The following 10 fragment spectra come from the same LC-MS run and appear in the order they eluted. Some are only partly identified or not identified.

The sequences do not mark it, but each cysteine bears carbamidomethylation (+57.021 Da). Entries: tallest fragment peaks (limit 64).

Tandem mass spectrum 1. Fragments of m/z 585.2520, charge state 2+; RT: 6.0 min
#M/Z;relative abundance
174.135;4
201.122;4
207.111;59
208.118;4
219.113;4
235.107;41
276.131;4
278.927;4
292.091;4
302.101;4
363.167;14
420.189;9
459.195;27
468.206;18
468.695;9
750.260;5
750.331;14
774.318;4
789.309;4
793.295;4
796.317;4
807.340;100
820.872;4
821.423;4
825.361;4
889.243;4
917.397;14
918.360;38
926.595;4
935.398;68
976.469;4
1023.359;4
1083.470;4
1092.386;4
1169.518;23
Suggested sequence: SFQGEDEETK (fairly high)
Elemental formula: C48H72N12O22
Calculated mass: 1168.4884 Da
Bond coverage: 4 of 9
Order taken from the database: S1-F2, E5-E7, E8-K10
What each peak is: 207.111 a2; 235.107 b2; 302.101 int. GED; 363.167 b3; 420.189 b4; 459.195 y8-H2O++; 468.206 y8++; 793.295 b7; 807.340 y7; 935.398 y8

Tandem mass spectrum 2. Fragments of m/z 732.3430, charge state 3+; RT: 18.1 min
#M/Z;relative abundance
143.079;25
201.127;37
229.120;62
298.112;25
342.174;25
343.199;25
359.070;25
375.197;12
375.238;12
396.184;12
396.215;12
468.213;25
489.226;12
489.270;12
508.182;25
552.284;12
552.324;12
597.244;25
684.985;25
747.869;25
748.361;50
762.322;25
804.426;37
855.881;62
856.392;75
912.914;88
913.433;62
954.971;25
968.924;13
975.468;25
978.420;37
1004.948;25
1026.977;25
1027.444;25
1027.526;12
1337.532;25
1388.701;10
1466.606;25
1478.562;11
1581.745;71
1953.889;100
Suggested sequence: AAVENESCNRFNSLDLAER (fairly high)
Elemental formula: C89H143N29O34S
Calculated mass: 2194.0073 Da
Bond coverage: 7 of 18
Order taken from the database: C8-L16, A17-R19
What each peak is: 143.079 b2; 375.197 y3; 468.213 b5-NH3; 597.244 b6-NH3; 684.985 y17+++; 747.869 y12++; 855.881 y14++; 912.914 y15++; 968.924 y16-NH3++; 1026.977 y17++; 1581.745 y13; 1953.889 y16

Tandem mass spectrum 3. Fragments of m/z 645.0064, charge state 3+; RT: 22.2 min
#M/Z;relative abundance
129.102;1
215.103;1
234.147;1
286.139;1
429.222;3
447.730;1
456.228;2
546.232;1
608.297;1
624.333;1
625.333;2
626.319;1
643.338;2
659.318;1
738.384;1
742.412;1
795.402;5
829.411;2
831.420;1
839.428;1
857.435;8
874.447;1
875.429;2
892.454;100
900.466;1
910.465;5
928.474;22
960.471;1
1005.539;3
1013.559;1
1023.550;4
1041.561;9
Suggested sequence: EKANSIVDALPGNNYLSK (high)
Elemental formula: C84H137N23O29
Calculated mass: 1931.9953 Da
Bond coverage: 9 of 17
Order taken from the database: E1-I6, N14-L16, S17-K18
What each peak is: 129.102 y1-H2O; 215.103 int. VD; 234.147 y2; 286.139 int. VDA; 429.222 b8++; 456.228 b9-NH3++; 546.232 int. PGNNY; 624.333 y5; 625.333 b6-H2O; 626.319 b6-NH3; 643.338 b6; 659.318 int. PGNNYL; 738.384 y6; 742.412 b7; 795.402 y7; 839.428 b8-H2O; 857.435 b8; 874.447 y8-H2O; 875.429 y8-NH3; 892.454 y8; 910.465 b9-H2O; 928.474 b9; 1005.539 y9; 1013.559 a10; 1023.550 b10-H2O; 1041.561 b10

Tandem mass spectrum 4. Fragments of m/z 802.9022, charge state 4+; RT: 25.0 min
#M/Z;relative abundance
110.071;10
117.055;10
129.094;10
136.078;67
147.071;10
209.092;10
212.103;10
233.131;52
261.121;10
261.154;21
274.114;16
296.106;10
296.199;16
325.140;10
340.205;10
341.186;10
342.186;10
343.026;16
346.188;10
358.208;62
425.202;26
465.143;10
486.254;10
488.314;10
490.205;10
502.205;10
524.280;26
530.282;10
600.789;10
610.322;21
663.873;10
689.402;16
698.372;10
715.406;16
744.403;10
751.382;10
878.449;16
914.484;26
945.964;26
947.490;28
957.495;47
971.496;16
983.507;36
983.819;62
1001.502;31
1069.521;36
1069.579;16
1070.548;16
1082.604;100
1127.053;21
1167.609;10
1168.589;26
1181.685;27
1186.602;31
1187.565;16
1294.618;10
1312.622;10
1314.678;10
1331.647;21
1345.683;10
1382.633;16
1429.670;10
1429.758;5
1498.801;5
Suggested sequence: YPPRPFAQYSSSPSTLDKPEMNPFLPNK (fairly high)
Elemental formula: C147H218N36O43S
Calculated mass: 3207.5699 Da
Bond coverage: 10 of 27
Order taken from the database: Y1-P2, P3-Q8, Y9-S10, P13-D17, P19-N22, P23-L25, N27-K28
What each peak is: 136.078 immonium Y; 233.131 a2; 261.121 b2; 261.154 y2; 341.186 y3-NH3; 358.208 y3; 715.406 y6; 751.382 y20+++; 914.484 y16++; 957.495 b8; 983.507 y26+++; 1001.502 y18++; 1168.589 y10-H2O; 1186.602 y10; 1294.618 b11; 1314.678 y11

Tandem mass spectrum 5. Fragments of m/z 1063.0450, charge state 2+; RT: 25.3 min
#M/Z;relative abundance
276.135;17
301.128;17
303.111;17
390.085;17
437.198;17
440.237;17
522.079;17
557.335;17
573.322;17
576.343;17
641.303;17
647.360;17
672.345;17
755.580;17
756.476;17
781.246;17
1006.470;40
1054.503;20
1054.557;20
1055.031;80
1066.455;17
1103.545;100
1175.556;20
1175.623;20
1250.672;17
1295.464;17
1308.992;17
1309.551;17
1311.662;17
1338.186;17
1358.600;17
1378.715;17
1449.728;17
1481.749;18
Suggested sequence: QFLSSIAGFAPTEEAKETAK (fairly high)
Elemental formula: C95H149N23O32
Calculated mass: 2124.0739 Da
Bond coverage: 5 of 19
Order taken from the database: Q1-F2, L3-I6, A7-A10, P11-E14, K16-K20
What each peak is: 276.135 b2; 576.343 y5; 647.360 y6; 1103.545 y10; 1449.728 y14

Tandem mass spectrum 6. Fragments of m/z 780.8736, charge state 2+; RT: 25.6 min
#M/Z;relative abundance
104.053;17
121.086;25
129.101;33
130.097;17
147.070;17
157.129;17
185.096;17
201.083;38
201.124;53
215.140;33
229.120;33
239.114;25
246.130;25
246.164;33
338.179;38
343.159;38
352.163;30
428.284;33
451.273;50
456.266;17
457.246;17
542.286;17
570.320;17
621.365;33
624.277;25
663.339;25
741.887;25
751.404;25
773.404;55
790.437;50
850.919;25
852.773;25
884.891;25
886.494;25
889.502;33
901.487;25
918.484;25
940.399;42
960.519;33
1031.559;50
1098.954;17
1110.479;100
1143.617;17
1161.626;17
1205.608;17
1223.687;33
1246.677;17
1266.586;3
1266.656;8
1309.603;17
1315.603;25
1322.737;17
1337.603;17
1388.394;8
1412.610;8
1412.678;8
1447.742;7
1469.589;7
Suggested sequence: SLLHGLMFGEDDAR (fairly high)
Elemental formula: C67H105N19O22S
Calculated mass: 1559.7402 Da
Bond coverage: 5 of 13
Order taken from the database: S1-L2, G5-L6, M7-D12, A13-R14
What each peak is: 104.053 immonium M; 201.124 b2; 451.273 b4; 621.365 b6; 624.277 y11++; 940.399 y8; 1110.479 y10; 1315.603 b12

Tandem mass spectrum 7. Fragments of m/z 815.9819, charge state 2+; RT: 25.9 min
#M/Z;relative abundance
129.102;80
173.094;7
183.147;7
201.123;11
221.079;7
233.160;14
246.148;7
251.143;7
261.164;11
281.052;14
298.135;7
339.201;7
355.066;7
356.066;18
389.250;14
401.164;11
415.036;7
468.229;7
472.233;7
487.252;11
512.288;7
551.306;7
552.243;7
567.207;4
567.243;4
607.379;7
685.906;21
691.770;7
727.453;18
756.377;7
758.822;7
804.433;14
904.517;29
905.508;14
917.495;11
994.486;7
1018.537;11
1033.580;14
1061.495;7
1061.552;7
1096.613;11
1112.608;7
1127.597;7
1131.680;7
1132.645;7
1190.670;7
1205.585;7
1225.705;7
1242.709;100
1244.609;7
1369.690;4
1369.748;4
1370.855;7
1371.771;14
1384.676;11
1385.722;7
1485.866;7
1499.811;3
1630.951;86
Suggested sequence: FIKPLQPAESIFIK (fairly high)
Elemental formula: C80H127N17O19
Calculated mass: 1629.9494 Da
Bond coverage: 5 of 13
Order taken from the database: F1-I2, P4-Q6, P7-E9, S10-F12, I13-K14
What each peak is: 129.102 y1-H2O; 261.164 b2; 339.201 int. PLQ; 389.250 b3; 607.379 y5; 685.906 y12++; 727.453 b6; 904.517 y8; 1242.709 y11; 1371.771 b12; 1630.951 parent

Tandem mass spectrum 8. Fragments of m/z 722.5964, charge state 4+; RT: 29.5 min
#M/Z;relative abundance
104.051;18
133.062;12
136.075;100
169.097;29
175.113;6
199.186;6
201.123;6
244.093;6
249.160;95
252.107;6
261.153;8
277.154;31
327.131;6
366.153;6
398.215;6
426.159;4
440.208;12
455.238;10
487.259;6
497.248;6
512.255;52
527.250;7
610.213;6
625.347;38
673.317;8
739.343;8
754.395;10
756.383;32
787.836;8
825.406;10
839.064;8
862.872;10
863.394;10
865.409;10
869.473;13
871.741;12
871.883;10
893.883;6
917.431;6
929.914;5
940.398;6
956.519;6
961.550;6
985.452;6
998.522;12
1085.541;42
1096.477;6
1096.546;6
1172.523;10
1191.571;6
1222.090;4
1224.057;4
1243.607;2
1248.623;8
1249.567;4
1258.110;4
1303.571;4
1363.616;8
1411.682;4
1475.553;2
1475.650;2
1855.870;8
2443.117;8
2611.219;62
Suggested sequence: YLPAVGDSKVAMDEYYSELMLGGHNK (high)
Elemental formula: C128H195N31O41S2
Calculated mass: 2886.3568 Da
Bond coverage: 15 of 25
Order taken from the database: Y1-L2, P3-A4, G6-A11, M12-E14, N25-K26
What each peak is: 104.051 immonium M; 136.075 immonium Y; 169.097 int. PA; 249.160 a2; 261.153 y2; 277.154 b2; 366.153 int. GGHN; 398.215 y3; 455.238 y4; 487.259 int. ELML; 512.255 y5; 527.250 int. PAVGDS; 625.347 y6; 739.343 y7-NH3; 756.383 y7; 869.473 y8; 893.883 y15++; 998.522 y9; 1085.541 y10; 1172.523 y21++; 1222.090 y22++; 1248.623 y11; 1411.682 y12; 2443.117 y22; 2611.219 y24

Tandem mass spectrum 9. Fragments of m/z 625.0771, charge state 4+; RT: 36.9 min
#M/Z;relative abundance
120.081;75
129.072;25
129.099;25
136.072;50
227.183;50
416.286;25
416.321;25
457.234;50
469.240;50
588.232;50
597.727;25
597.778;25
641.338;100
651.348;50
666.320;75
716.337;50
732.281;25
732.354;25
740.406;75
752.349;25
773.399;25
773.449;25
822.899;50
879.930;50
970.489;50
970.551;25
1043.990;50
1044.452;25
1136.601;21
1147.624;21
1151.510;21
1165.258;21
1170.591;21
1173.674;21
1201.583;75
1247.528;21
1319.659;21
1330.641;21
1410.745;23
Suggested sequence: AILLDDVISNIELKSDYYEQR (fairly high)
Elemental formula: C111H177N27O38
Calculated mass: 2496.2748 Da
Bond coverage: 5 of 20
Order taken from the database: A1-L4, D5-V7, S9-I11, L13-R21
What each peak is: 740.406 b7; 822.899 y13++; 1043.990 y17++; 1201.583 y9; 1330.641 y10

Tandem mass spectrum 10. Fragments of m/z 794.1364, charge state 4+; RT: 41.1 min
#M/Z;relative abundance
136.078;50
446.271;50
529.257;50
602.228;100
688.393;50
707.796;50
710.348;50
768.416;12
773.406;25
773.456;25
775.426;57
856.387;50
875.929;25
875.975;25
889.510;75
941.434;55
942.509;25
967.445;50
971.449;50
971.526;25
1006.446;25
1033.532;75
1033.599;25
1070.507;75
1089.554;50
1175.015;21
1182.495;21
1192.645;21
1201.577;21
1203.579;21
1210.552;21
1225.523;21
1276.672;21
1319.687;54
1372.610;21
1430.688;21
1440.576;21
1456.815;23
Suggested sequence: (+42.01)-SDVEEQQIVEEVAVEQTEGGSISIEDALK (low)
What each peak is: 446.271 y4; 602.228 b5; 688.393 y6; 775.426 y7; 971.449 b8; 1070.507 b9; 1201.577 y12-NH3; 1319.687 y13; 1430.688 y14-NH3

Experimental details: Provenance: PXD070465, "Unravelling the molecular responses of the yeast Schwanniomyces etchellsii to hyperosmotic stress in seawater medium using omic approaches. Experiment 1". Proteolytic enzyme: trypsin. Instrument: TripleTOF 6600+.